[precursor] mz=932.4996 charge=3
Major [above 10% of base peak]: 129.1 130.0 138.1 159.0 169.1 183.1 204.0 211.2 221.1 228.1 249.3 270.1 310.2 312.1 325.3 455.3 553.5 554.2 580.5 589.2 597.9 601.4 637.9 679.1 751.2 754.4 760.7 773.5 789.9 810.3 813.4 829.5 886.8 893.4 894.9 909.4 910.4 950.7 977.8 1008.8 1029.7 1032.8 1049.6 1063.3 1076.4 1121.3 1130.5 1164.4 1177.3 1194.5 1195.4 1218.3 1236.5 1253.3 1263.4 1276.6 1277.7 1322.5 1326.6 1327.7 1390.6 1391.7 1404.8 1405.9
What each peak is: y8 (909.4), y8^2 (455.3), y11 +PGM (1194.5), y11^2 (597.9), y13 +PV (1390.6), b9 (754.4), b11 +PV (950.7), b12 +V (1049.6), b14^2 +GA (589.2), b16 +VQ (1404.8), y3-H2O (325.3), b14-H2O^2 (580.5), b27-H2O^2 (1253.3), b15 or y12-NH3 (1276.6), y11 iso1 (1195.4), y13 iso1 (1391.7), b16 iso1 (1405.9)
Match: KAVQGGAAAPVVGAVQPVPGMPPM[+15.9949]PQAPR picked at isotope +1
Assignment confidence: 85%
Formula: C123H204N36O34S2; Intensity explained: 30%; Bonds covered: 7 of 28; Source protein: U1 small nuclear ribonucleoprotein A (Snrpa, Q62189); Species: Mus musculus; Precursor neutral mass: 2794.477 Da (M+1 peak); Order not fixed by the main ion series: K1-A9, P10-V11, G13-A14, V15-Q16, P17-V18, P19-M21, P22-R29

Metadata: Taxonomy: Mus musculus. Recorded for this sample: strain: Swiss; material: brain synaptic membrane fraction; time: postnatal day 15; extract: co-immunoprecipitation, on-bead tryptic digest. Digestion of the proteins employed trypsin. Fragmentation by HCD; spectra measured on Orbitrap Fusion. Expect fragment mass errors of up to 0.5 m/z.